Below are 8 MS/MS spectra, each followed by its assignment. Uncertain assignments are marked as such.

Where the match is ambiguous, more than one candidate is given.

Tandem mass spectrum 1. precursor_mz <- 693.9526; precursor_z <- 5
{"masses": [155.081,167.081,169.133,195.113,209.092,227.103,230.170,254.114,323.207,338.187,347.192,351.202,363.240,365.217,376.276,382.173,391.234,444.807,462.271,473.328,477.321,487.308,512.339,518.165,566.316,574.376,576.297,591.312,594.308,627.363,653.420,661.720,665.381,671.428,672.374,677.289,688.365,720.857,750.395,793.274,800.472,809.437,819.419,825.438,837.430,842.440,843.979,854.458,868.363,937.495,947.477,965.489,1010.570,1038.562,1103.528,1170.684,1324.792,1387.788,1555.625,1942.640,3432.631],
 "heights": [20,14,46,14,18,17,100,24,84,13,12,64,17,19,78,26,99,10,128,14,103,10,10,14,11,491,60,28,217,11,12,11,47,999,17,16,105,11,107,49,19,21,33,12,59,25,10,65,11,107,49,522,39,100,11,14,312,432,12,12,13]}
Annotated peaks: y1 +K(tmt) at 376.276; y2 +T at 477.321; y3 +P at 574.376; y4 +P at 671.428; y5 +E at 800.472; b4 at 594.308; b6 +VG at 750.395; b7 +S at 837.430; b8 +Q at 965.489; y4-H2O at 653.420; b4-H2O at 576.297; b7-H2O at 819.419; b8-H2O at 947.477; a4 at 566.316; a7 at 809.437; a8 at 937.495; internal PG at 155.081; internal PP at 195.113; internal PE-H2O at 209.092; internal PE at 227.103; internal PGPV at 351.202; internal PPVA at 365.217; internal PPPV at 391.234; internal PPPVA at 462.271; internal PPVAPE at 591.312; tag ion at 230.170
Proposed peptide: (tmt)-YGGSVGSQPPPVAPEPGPVPSS(ph)PSQEPPTK(tmt)
Confidence in the match: 0.75
Competing matches: (tmt)-YGGSVGSQPPPVAPEPGPVPSSPS(ph)QEPPTK(tmt) (confidence 0.10); (tmt)-YGGSVGSQPPPVAPEPGPVPS(ph)SPSQEPPTK(tmt) (confidence 0.05)
These differ only in where the modification sits.

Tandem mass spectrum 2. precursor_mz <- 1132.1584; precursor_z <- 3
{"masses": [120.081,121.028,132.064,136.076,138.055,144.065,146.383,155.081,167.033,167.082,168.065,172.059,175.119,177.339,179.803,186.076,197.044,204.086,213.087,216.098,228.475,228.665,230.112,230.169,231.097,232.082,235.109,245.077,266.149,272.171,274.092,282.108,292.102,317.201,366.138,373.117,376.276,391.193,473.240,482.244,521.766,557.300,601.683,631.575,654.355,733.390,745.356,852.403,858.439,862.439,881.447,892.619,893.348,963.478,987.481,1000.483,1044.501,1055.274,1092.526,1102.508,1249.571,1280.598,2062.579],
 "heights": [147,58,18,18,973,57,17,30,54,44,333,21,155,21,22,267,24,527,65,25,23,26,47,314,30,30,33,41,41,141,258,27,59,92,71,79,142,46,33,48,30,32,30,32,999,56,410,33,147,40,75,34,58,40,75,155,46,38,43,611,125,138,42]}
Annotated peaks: y1 +R at 175.119; y2 +P at 272.171; y5 +PST at 557.300; y6 +P at 654.355; b1 +(tmt)-S at 317.201; b5 at 745.356; b6 +L at 858.439; b7 +E at 987.481; b8 +D at 1102.508; b9 +F at 1249.571; y9-H3PO4 at 881.447; y10-H3PO4 at 1044.501; internal NLY at 391.193; Imm-F at 120.081; Imm-Y at 136.076; tag ion at 230.169
Proposed peptide: (tmt)-SPESDLEDFSDETNTENLYGTS(ph)PPSTPR
Confidence in the match: 0.75
Competing matches: (tmt)-SPESDLEDFSDETNTENLYGT(ph)SPPSTPR (confidence 0.10)
These differ only in where the modification sits.

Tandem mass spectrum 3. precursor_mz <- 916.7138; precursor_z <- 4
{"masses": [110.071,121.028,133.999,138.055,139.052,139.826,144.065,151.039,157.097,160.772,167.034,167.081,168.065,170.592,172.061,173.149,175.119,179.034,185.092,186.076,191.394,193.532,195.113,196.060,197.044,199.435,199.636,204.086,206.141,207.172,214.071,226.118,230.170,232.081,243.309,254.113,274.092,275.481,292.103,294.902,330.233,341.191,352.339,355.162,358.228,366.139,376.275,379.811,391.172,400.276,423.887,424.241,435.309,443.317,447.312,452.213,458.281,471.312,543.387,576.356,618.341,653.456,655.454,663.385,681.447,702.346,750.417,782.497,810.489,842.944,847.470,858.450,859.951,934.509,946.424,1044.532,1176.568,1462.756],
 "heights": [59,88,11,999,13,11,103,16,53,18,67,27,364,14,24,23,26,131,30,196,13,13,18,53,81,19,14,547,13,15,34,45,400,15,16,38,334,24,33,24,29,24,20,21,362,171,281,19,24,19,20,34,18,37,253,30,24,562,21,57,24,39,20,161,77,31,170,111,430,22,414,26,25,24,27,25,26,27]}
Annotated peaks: y1 +K(tmt) at 376.275; y2 +A at 447.312; y3 +E at 576.356; y4 +S at 663.385; y5 +S at 750.417; y6 +P at 847.470; y6(2+) at 424.241; y7 +S at 934.509; b1 +(tmt)-Q at 358.228; b2 +L at 471.312; b4 +PL at 681.447; b5 +E at 810.489; a1 at 330.233; a2 at 443.317; a4 at 653.456; a5 at 782.497; internal PQE at 355.162; internal PPQE at 452.213; tag ion at 230.170
Proposed peptide: (tmt)-QLPLEPES(ph)PSGQVGPRPAPPQEESPSSEAK(tmt)
Confidence in the match: 0.75
Competing matches: (tmt)-QLPLEPESPSGQVGPRPAPPQEES(ph)PSSEAK(tmt) (confidence 0.05); (tmt)-QLPLEPESPS(ph)GQVGPRPAPPQEESPSSEAK(tmt) (confidence 0.05)
These differ only in where the modification sits.

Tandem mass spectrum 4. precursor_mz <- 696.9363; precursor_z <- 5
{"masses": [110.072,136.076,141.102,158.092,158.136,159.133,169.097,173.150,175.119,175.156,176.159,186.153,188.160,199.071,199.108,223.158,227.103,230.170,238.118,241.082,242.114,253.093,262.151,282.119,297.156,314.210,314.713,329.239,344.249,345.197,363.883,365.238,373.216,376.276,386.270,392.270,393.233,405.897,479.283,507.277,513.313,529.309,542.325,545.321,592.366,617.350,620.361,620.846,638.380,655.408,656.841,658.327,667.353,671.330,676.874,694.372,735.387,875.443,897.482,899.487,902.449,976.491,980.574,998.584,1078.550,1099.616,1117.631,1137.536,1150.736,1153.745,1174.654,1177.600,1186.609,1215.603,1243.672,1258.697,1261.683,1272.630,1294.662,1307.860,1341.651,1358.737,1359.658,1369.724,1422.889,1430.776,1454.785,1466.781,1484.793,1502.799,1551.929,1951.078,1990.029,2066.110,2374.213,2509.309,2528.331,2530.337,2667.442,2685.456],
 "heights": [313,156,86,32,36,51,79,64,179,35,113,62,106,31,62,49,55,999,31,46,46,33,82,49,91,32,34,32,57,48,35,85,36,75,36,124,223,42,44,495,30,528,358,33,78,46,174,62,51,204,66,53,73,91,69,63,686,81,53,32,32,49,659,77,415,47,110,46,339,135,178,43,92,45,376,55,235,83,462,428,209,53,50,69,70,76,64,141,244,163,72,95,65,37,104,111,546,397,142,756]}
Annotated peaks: y1 +R at 175.119; y2 +S at 262.151; y5 +PAV at 529.309; b1 +(tmt)-R at 386.270; b7 at 1078.550; b8 +H at 1215.603; b9 +G at 1272.630; b10 +S at 1359.658; y1-NH3 at 158.092; y10-H3PO4 at 1258.697; y11-H3PO4(2+) at 694.372; y12-H3PO4 at 1484.793; b3-H3PO4 at 542.325; b4-H3PO4 at 655.408; b7-H3PO4 at 980.574; b8-H3PO4 at 1117.631; b9-H3PO4 at 1174.654; b10-H3PO4 at 1261.683; b10-H2O at 1341.651; b10-H2O(2+) at 671.330; b11-H3PO4 at 1358.737; internal GSP at 242.114; internal HGS at 282.119; internal PAQ at 297.156; Imm-H at 110.072; tag ion at 230.170
Proposed peptide: (tmt)-RS(ph)SLPLDHGSPAQENPESEK(tmt)SS(ph)PAVSR
Confidence in the match: 0.40
Competing matches: (tmt)-RSS(ph)LPLDHGSPAQENPESEK(tmt)SS(ph)PAVSR (confidence 0.20); (tmt)-RS(ph)SLPLDHGSPAQENPES(ph)EK(tmt)SSPAVSR (confidence 0.10); (tmt)-RS(ph)SLPLDHGSPAQENPESEK(tmt)S(ph)SPAVSR (confidence 0.05)
These differ only in where the modification sits.

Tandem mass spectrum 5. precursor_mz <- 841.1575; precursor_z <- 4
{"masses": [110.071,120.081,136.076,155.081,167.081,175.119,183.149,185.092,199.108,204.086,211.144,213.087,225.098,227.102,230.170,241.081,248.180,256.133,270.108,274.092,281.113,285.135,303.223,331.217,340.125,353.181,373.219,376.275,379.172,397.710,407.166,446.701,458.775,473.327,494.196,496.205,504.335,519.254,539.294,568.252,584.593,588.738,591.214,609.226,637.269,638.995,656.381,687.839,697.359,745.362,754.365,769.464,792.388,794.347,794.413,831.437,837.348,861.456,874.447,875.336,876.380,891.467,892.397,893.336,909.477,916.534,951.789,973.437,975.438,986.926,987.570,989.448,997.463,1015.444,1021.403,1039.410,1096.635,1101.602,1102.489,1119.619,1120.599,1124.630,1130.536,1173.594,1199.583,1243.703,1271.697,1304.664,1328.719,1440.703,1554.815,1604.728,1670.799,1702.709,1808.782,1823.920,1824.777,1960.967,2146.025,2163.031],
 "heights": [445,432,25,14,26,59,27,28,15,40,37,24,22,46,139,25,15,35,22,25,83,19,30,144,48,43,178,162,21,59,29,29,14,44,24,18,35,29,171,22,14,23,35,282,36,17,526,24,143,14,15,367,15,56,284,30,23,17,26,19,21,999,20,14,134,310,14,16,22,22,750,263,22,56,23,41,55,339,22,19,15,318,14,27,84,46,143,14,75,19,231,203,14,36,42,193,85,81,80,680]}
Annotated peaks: y1 +R at 175.119; y3 +PT at 373.219; y5 +PS(ph) at 637.269; y8 +PSA at 892.397; y8(2+) at 446.701; y9 +P at 989.448; y11 +PL at 1199.583; b1 +(tmt)-T at 331.217; b4 +PLD at 656.381; b5 +L at 769.464; b6 +F at 916.534; b7 +A at 987.570; b8 +H at 1124.630; b9 +F at 1271.697; b10 +G at 1328.719; b12 +PE at 1554.815; b15 +PGD at 1823.920; b16 +H at 1960.967; b18 +SD at 2163.031; y5-H3PO4 at 539.294; y7-H3PO4 at 697.359; y8-H3PO4 at 794.413; y8-H3PO4(2+) at 397.710; y9-H3PO4 at 891.467; y11-H3PO4 at 1101.602; a1 at 303.223; a8 at 1096.635; a9 at 1243.703; internal GP at 155.081; internal PS-H2O at 167.081; internal PL-CO at 183.149; internal PS at 185.092; internal PT at 199.108; internal PL at 211.144; internal DP at 213.087; internal HS at 225.098; internal PE at 227.102; internal PGD at 270.108; internal HF at 285.135; internal DHS at 340.125; internal PPSA at 353.181; internal PGDH at 407.166; internal PGDHS at 494.196; internal PEPGD at 496.205; internal PGDHSD at 609.226; Imm-H at 110.071; Imm-F at 120.081; tag ion at 230.170
Proposed peptide: (tmt)-TPLDLFAHFGPEPGDHSDPLPPSAPS(ph)PTR
Confidence in the match: 0.98
Competing matches: none in contention

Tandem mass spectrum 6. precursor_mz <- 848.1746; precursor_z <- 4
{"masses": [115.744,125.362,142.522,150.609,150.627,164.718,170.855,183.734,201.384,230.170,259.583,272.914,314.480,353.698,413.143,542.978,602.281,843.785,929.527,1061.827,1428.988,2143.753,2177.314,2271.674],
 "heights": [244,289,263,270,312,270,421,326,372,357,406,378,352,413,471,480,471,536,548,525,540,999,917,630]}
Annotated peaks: b3 +(tmt)-K(tmt)VY(ph) at 929.527; tag ion at 230.170
Proposed peptide: (tmt)-K(tmt)VY(ph)MDY(ph)NATTPLEPEVIQAMTK(tmt)
Confidence in the match: 0.20
Competing matches: (tmt)-K(tmt)VY(ph)MDYNATTPLEPEVIQAMT(ph)K(tmt) (confidence 0.20); (tmt)-K(tmt)VY(ph)MDYNATT(ph)PLEPEVIQAMTK(tmt) (confidence 0.05)
These differ only in where the modification sits.

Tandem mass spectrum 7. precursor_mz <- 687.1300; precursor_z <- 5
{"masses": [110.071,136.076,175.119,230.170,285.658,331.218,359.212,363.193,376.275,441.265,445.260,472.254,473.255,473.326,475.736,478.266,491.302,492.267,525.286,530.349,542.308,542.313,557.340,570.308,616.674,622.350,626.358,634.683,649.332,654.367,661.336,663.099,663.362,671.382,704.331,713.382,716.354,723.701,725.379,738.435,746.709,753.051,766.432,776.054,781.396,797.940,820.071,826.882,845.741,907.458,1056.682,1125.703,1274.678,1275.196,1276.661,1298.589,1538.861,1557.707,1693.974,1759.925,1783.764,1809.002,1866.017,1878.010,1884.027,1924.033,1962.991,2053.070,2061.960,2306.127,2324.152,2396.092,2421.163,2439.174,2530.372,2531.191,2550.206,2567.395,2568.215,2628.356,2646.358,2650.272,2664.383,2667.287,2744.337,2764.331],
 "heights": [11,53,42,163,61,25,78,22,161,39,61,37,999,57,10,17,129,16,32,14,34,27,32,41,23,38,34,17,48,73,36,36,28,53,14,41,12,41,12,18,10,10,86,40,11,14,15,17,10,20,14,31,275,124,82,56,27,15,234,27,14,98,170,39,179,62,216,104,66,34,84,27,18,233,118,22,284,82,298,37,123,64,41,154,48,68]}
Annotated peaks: y1 +K(tmt) at 376.275; y2 +D at 491.302; y3 +Y at 654.367; y10 at 1693.974; y11 +D at 1809.002; y12 +D at 1924.033; y13 +E at 2053.070; b1 +(tmt)-E at 359.212; b2 +N at 473.255; b3 +P at 570.308; b5 +PV at 766.432; y16-H3PO4 at 2324.152; y17-H3PO4 at 2439.174; y18-H3PO4 at 2568.215; y19-H3PO4 at 2667.287; y20-H3PO4 at 2764.331; a1 at 331.218; a2 at 445.260; a3 at 542.313; a5 at 738.435; Imm-Y at 136.076; tag ion at 230.170
Proposed peptide: (tmt)-ENPPVEDS(ph)SDEDDK(tmt)RNQGNLYDK(tmt)
Confidence in the match: 0.55
Competing matches: (tmt)-ENPPVEDSS(ph)DEDDK(tmt)RNQGNLYDK(tmt) (confidence 0.45)
These differ only in where the modification sits.

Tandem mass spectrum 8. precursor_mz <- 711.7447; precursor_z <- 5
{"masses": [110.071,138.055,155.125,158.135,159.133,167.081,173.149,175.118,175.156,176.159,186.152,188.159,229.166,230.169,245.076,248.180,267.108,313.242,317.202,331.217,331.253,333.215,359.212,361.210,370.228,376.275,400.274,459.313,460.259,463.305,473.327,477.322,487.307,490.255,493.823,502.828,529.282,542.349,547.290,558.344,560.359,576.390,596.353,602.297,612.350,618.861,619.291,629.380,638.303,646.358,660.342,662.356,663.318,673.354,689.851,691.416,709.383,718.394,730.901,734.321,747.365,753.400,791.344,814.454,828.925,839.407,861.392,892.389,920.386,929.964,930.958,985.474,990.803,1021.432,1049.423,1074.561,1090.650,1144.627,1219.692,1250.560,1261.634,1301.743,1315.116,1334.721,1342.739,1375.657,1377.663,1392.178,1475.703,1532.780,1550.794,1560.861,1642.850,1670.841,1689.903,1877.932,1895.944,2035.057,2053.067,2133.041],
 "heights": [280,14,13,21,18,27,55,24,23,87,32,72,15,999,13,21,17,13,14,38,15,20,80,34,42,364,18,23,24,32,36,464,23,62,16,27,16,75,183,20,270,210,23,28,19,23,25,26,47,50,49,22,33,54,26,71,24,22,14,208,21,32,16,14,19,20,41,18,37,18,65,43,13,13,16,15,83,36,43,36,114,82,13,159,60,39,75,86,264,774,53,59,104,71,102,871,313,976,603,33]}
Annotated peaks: y1 +K(tmt) at 376.275; y2 +T at 477.322; y3 +V at 576.390; y4 +D at 691.416; b1 +(tmt)-E at 359.212; b2 +T at 460.259; b3 +S at 547.290; b4 +V at 646.358; b6 +SK(tmt) at 1090.650; b7 +E at 1219.692; b8 +D at 1334.721; y2-H2O at 459.313; y8-H3PO4 at 1074.561; y10-H3PO4 at 1560.861; y11-H3PO4 at 1689.903; b3-H2O at 529.282; b9-H3PO4(2+) at 709.383; b10-H3PO4 at 1532.780; a1 at 331.217; internal EK(tmt)A at 558.344; Imm-H at 110.071; tag ion at 230.169
Proposed peptide: (tmt)-ETSVSK(tmt)EDT(ph)DHEEK(tmt)AS(ph)NEDVTK(tmt)
Confidence in the match: 0.99
Competing matches: none in contention

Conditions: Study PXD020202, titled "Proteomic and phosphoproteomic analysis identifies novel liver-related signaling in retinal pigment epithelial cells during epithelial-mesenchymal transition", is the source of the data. The specimen is from Homo sapiens. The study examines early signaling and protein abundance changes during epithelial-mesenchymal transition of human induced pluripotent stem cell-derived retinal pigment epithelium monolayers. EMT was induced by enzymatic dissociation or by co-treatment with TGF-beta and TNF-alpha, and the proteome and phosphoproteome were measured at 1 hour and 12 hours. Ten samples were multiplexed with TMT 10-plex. The enzyme used for digestion was trypsin. Mass spectrometer: Q Exactive. Note that fragments of known charge are reported as if singly charged.